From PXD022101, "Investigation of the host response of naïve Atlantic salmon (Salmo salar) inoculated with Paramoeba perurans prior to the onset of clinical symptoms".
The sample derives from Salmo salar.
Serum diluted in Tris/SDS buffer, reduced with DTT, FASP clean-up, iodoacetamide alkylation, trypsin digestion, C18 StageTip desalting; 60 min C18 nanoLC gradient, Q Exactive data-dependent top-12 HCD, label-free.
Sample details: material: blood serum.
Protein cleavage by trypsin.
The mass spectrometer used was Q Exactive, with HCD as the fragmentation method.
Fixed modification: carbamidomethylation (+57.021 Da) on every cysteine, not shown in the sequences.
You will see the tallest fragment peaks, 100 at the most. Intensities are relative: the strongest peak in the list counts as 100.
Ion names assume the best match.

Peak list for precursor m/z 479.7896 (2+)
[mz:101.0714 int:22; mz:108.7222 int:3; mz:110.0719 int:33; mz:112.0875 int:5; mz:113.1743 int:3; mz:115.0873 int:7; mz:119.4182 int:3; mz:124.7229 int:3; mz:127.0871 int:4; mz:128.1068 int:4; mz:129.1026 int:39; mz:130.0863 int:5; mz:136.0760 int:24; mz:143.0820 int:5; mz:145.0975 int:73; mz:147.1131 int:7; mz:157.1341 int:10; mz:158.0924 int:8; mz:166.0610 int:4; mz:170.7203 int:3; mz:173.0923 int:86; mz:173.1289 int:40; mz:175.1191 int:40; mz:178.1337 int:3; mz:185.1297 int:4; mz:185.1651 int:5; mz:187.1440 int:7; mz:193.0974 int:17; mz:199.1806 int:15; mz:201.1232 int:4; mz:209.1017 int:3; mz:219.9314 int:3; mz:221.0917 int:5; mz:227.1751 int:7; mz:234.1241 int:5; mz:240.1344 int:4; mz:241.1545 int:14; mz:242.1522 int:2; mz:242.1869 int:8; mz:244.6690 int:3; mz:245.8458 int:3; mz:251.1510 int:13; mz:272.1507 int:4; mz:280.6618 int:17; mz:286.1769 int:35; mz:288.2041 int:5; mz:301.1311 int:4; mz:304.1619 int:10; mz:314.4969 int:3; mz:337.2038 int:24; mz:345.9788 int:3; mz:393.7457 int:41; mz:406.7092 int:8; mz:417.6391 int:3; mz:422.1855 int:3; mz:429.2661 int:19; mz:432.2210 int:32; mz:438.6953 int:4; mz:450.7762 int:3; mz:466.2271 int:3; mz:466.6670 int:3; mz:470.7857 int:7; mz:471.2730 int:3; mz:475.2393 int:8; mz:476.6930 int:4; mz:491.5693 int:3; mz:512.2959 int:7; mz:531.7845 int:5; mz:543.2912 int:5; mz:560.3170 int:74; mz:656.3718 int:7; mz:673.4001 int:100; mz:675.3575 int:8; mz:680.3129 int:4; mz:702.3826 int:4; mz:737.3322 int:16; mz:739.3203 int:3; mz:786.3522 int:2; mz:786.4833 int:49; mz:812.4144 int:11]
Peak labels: 175.1191: y1 +R; 304.1619: y2 +E; 432.2210: y3 +Q; 560.3170: y4 +K; 280.6618: y4^2; 673.4001: y5 +L; 337.2038: y5^2; 786.4833: y6 +I; 393.7457: y6^2; 429.2661: y7^2 +A; 173.0923: b2 +TA; 286.1769: b3 +I; 158.0924: y1-17; 543.2912: y4-17; 272.1507: y4-17^2; 656.3718: y5-17; 145.0975: a2; 470.7857: parent-18^2; 471.2730: parent-17^2; 157.1341: int. AI-28; 185.1297: int. AI; 199.1806: int. IL-28; 227.1751: int. IL; 242.1869: int. LK; 101.0714: imm Q; 112.0875: imm R-17
Interpretation: TAILKQER
Est. probability: 0.99
Other possibilities: none
Mods: none
Molecular formula: C41H75N13O13
Matched intensity: 64%
Backbone bonds with an ion: 7 of 7
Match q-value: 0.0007
Protein match: Fibrinogen beta chain (LOC106590856, A0A1S3QC25)
Residues: 110-117
Residues whose order the peaks leave open: none